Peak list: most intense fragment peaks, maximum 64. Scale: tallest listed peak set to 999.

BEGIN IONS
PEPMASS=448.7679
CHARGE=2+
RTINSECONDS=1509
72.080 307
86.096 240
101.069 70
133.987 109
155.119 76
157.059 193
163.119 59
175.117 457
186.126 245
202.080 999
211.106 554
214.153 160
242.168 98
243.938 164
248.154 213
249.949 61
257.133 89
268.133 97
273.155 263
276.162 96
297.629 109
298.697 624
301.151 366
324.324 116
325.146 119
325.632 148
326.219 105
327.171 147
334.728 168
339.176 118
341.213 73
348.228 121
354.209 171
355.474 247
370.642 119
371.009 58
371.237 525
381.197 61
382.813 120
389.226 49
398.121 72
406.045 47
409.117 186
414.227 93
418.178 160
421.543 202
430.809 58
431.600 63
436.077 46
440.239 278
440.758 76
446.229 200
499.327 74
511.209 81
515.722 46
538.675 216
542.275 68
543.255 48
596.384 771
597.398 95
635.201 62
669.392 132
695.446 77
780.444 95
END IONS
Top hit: SNVPKPVR (95%)
Mods: none | Precursor mass error: -3.0 ppm | Cleavages seen: 5 of 7 | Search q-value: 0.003 | Protein's organism: Haloferax mediterranei | Measured neutral mass: 895.521 Da | Peptide ends: one end was not made by the enzyme | Order not fixed by the main ion series: S1-N2, P6-V7
Fragment assignments: 72.08 V immonium | 175.12 y1 | 202.08 b2 | 273.16 a3 | 298.70 y5^2+ | 301.15 b3 | 348.23 y6^2+ | 354.21 y3-NH3 | 371.24 y3 | 499.33 y4 | 596.38 y5 | 695.45 y6

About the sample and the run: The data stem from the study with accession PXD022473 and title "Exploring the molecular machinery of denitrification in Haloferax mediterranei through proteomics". The sample analysed here came from Haloferax mediterranei ATCC 33500. Sample conditions: strain: R-4 (ATCC 33500); material: membrane fraction (detergent micelles); genotype: wild type; treatment: anaerobic with 50 mM nitrate (denitrifying); time: 6 days anaerobic incubation; medium: 20% salt water with 0.5% yeast extract; extract: Triton X-100 solubilised membrane proteins; method: reversed-phase peptide LC, positive ESI QTOF, Auto MS/MS. Protease used: trypsin. Fragmented by CID.